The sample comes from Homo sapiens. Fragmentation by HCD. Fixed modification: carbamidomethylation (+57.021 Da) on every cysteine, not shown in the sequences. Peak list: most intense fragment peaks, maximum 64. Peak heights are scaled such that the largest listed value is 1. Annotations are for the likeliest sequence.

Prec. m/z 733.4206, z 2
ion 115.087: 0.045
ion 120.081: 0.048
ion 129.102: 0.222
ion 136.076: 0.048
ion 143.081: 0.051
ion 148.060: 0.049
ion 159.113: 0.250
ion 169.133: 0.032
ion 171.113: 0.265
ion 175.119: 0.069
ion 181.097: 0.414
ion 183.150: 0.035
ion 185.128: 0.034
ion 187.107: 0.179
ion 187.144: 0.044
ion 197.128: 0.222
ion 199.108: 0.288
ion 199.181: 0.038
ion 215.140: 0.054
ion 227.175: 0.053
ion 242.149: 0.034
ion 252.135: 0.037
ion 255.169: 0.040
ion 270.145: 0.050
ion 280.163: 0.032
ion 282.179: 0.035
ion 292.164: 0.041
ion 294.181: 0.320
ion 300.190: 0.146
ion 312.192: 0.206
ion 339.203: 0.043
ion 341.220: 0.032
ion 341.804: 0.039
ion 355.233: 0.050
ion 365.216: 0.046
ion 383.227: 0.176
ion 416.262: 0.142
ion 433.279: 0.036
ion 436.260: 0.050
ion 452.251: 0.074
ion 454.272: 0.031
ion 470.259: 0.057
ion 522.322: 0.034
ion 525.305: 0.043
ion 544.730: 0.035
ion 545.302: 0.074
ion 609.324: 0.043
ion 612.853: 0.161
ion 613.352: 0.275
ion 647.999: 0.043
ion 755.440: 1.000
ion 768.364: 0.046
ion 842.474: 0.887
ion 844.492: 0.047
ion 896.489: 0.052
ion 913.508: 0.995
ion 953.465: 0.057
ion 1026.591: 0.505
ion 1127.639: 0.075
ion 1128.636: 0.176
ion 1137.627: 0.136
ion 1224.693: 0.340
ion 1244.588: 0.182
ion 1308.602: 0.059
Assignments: 115.087 [a2], 143.081 [b2], 169.133 [internal VP-CO], 171.113 [internal AV], 175.119 [y1], 181.097 [internal PT-H2O], 185.128 [internal LA], 187.144 [internal TL-CO], 197.128 [internal VP], 199.108 [internal PT], 215.140 [internal TL], 242.149 [b3], 294.181 [internal PTL-H2O], 312.192 [internal PTL], 339.203 [b4], 383.227 [internal PTLA], 416.262 [y3], 470.259 [internal PTLAS], 545.302 [y4], 612.853 [y11^2], 755.440 [y6], 842.474 [y7], 896.489 [y8-NH3], 913.508 [y8], 1026.591 [y9], 1127.639 [y10], 1224.693 [y11]
Sequences that fit:
  AAVPTLASPLEQLR	firm, 99%
Formula: C65H112N18O20
Theoretical neutral mass: 1464.8300 Da
Precursor mass error: -2.3 ppm
Explained intensity: 70%
Bonds covered: 10 of 13
Protein: Cyclin-D1-binding protein 1 (CCNDBP1, O95273)